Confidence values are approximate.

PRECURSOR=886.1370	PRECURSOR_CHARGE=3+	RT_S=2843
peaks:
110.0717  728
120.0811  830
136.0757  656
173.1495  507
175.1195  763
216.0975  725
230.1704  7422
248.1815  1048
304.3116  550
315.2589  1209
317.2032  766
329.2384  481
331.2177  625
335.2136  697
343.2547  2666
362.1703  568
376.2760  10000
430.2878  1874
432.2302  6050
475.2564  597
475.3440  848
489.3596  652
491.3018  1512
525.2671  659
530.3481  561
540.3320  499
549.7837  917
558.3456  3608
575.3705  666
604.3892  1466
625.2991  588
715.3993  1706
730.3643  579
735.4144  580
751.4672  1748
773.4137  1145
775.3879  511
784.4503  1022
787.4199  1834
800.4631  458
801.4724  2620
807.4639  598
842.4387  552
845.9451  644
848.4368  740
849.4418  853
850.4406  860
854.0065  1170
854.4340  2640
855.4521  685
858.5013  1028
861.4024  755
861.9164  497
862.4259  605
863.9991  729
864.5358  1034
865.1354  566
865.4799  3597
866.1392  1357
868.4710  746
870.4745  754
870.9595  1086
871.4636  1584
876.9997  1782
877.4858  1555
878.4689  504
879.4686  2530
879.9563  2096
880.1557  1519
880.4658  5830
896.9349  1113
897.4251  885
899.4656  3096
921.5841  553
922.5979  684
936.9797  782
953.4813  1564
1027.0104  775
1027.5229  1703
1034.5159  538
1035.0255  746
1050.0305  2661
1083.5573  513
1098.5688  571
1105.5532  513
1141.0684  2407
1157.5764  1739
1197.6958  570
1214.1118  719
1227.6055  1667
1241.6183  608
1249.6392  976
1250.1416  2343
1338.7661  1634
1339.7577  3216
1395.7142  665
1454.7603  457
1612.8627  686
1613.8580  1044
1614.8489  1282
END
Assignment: unidentified
Measured neutral mass: 2655.389 Da

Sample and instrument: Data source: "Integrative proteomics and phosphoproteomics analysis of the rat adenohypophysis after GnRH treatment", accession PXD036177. organism=Rattus norvegicus. Experimental condition: material: adenohypophysis; multiplexed conditions: negative control and GnRH (gonadorelin) treated. Proteolysis: trypsin. Instrument: Q Exactive HF; fragmentation: HCD.